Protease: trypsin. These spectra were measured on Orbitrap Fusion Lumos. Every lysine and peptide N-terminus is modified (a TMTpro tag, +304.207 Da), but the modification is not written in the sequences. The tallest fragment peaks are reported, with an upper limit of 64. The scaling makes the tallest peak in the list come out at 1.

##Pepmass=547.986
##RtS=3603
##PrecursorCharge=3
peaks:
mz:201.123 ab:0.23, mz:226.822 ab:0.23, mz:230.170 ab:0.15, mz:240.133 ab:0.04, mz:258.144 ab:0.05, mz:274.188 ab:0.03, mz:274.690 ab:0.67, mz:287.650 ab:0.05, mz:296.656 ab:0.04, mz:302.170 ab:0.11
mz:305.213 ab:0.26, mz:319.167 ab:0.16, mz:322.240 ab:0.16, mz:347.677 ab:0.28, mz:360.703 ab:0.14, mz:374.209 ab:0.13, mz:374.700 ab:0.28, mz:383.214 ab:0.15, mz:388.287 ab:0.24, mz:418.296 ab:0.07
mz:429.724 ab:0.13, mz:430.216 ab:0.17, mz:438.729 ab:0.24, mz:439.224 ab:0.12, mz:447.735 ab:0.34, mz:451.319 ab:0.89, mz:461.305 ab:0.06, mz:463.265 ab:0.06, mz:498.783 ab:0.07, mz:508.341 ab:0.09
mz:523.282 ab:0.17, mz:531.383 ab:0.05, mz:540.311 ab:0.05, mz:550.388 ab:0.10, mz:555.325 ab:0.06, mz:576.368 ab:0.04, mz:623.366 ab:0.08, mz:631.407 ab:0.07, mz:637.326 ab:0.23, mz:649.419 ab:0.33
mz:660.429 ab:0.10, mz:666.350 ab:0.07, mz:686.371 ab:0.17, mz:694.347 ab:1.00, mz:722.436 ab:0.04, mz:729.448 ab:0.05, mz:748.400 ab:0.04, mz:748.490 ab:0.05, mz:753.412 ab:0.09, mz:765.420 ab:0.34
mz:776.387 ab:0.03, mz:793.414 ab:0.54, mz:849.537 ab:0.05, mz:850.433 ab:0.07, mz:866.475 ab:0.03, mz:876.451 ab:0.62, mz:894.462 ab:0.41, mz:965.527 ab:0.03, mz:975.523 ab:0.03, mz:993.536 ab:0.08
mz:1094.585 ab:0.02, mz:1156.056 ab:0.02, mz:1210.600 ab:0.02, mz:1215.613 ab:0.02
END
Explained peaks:
451.319: y1 +K
274.690: y2 2+ +P
649.419: y3 +T
748.490: y4 +V
849.537: y5 +T
523.282: b1 +W(diox)
637.326: b2 +N
694.347: b3 +G
793.414: b4 +V
894.462: b5 +T
993.536: b6 +V
1094.585: b7 +T
631.407: y3-H2O
776.387: b4-NH3
876.451: b5-H2O
975.523: b6-H2O
666.350: a3
765.420: a4
201.123: int VT
240.133: int GVT-H2O
258.144: int GVT
302.170: int TVT
305.213: intact tag
What it could be:
* W(diox)NGVTVTPK, very likely
Chemical formula: C62[13C]14H122N14[15N]4O21; Calculated monoisotopic mass: 1640.9383 Da; Share of listed intensity explained: 59%; Measured neutral mass: 1640.936 Da; Order taken from the database: none